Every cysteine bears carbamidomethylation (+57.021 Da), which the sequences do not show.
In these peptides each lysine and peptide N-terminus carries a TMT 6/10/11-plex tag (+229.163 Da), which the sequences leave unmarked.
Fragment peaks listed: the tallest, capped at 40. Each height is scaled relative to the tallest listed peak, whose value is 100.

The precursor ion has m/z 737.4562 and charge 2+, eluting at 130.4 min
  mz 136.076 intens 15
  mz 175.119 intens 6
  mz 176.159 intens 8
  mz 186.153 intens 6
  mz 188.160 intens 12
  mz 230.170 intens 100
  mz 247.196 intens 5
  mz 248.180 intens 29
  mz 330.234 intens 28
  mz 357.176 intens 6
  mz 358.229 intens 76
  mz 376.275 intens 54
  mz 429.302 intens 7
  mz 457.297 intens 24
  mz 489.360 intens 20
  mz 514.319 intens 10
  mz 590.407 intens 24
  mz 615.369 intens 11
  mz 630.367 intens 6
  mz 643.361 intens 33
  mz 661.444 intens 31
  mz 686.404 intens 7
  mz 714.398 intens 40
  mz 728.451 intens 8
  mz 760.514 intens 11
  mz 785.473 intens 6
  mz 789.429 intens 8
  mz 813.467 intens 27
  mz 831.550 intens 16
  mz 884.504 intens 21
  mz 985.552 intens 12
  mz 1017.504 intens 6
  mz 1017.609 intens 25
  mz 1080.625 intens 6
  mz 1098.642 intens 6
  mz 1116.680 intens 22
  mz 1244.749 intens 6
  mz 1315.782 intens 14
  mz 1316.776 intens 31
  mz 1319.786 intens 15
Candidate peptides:
  QVGEAVATLK	high, 99%
Modified residues: only the fixed ones; Formula: C60[13C]8H118N14[15N]2O19; Calculated monoisotopic mass: 1472.8968 Da; Mass error: +0.7 ppm; Taxon: Homo sapiens; Neutral mass: 1472.898 Da; Stretches of unproven order: none
Peak labels:
  mz 136.076 intens 15 "?"
  mz 175.119 intens 6 "?"
  mz 176.159 intens 8 "?"
  mz 186.153 intens 6 "?"
  mz 188.160 intens 12 "?"
  mz 230.170 intens 100 "tag ion"
  mz 247.196 intens 5 "?"
  mz 248.180 intens 29 "?"
  mz 330.234 intens 28 "a1+"
  mz 357.176 intens 6 "internal VGEA"
  mz 358.229 intens 76 "b1+"
  mz 376.275 intens 54 "y1+"
  mz 429.302 intens 7 "a2+"
  mz 457.297 intens 24 "b2+"
  mz 489.360 intens 20 "y2+"
  mz 514.319 intens 10 "b3+"
  mz 590.407 intens 24 "y3+"
  mz 615.369 intens 11 "a4+"
  mz 630.367 intens 6 "?"
  mz 643.361 intens 33 "b4+"
  mz 661.444 intens 31 "y4+"
  mz 686.404 intens 7 "a5+"
  mz 714.398 intens 40 "b5+"
  mz 728.451 intens 8 "precursor-H2O++"
  mz 760.514 intens 11 "y5+"
  mz 785.473 intens 6 "a6+"
  mz 789.429 intens 8 "?"
  mz 813.467 intens 27 "b6+"
  mz 831.550 intens 16 "y6+"
  mz 884.504 intens 21 "b7+"
  mz 985.552 intens 12 "b8+"
  mz 1017.504 intens 6 "?"
  mz 1017.609 intens 25 "y8+"
  mz 1080.625 intens 6 "b9-H2O+"
  mz 1098.642 intens 6 "b9+"
  mz 1116.680 intens 22 "y9+"
  mz 1244.749 intens 6 "?"
  mz 1315.782 intens 14 "?"
  mz 1316.776 intens 31 "?"
  mz 1319.786 intens 15 "?"

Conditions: Sample from Homo sapiens. Sample conditions: material: lung tissue; clinical group: never-smoker lung adenocarcinoma without EGFR or ALK alteration; extract: tryptic peptides, high-pH reversed-phase fraction, global proteome; fraction: 1. The proteins were cleaved with trypsin. Which instrument and fragmentation? Q Exactive and HCD.